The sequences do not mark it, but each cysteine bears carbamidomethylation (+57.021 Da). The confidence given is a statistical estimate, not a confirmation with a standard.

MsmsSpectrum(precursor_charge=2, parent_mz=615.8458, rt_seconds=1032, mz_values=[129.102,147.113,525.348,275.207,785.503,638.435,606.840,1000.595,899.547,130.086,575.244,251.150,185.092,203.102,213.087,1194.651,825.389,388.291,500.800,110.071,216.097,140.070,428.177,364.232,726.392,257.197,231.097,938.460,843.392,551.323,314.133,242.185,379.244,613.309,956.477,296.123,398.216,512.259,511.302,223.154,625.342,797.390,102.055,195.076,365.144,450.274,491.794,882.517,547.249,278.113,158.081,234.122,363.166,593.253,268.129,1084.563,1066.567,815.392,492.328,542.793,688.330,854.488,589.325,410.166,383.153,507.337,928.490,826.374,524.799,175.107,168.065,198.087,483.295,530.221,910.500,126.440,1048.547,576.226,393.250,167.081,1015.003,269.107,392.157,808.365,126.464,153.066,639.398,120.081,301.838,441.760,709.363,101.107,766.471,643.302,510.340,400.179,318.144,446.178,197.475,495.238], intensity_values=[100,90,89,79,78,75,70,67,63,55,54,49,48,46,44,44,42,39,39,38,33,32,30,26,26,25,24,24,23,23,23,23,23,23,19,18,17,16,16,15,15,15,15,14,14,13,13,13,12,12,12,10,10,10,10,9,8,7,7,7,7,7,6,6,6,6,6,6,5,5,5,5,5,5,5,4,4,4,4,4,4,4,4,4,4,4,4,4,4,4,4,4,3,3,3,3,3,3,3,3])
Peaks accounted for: imm(K) = 101.107 | a1+ = 102.055 | imm(H) = 110.071 | imm(F) = 120.081 | y1-H2O+ = 129.102 | y1-NH3+ = 130.086 | y1+ = 147.113 | int(TN-H2O) = 198.087 | a2+ = 203.102 | b2-H2O+ = 213.087 | int(TN) = 216.097 | int(LH-CO) = 223.154 | b2+ = 231.097 | int(IK) = 242.185 | int(LH) = 251.150 | y2-H2O+ = 257.197 | y2+ = 275.207 | b3-H2O+ = 314.133 | int(TNF) = 363.166 | int(LHI) = 364.232 | int(HIK) = 379.244 | y3+ = 388.291 | y6++ = 393.250 | int(FLH) = 398.216 | b4-H2O+ = 428.177 | y7-NH3++ = 441.760 | y7++ = 450.274 | y8-H2O++ = 491.794 | int(LHIK) = 492.328 | y8++ = 500.800 | y4-H2O+ = 507.337 | int(FLHI) = 511.302 | int(NFLH) = 512.259 | y4+ = 525.348 | b9++ = 542.793 | y9++ = 551.323 | b5-H2O+ = 575.244 | b5-NH3+ = 576.226 | b5+ = 593.253 | parent-H2O++ = 606.840 | y5+ = 638.435 | b6-H2O+ = 688.330 | y6+ = 785.503 | b7-H2O+ = 825.389 | b7-NH3+ = 826.374 | b7+ = 843.392 | y7-NH3+ = 882.517 | y7+ = 899.547 | a8+ = 928.490 | b8-H2O+ = 938.460 | b8+ = 956.477 | y8+ = 1000.595 | b9-H2O+ = 1066.567 | b9+ = 1084.563
Best candidate: ETTNFLHIKK (almost certain)
Modifications: none
Elemental formula: C56H91N15O16
Calculated mass: 1229.6768 Da
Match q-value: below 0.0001
From protein: Glutathione S-transferase omega-like 2 (SMACR_01776, A0A8S9A670)
Position in protein: 376-385
Species: Sordaria macrospora
Observed mass: 1229.677 Da

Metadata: The sample was obtained from Sordaria macrospora. Proteolysis: trypsin.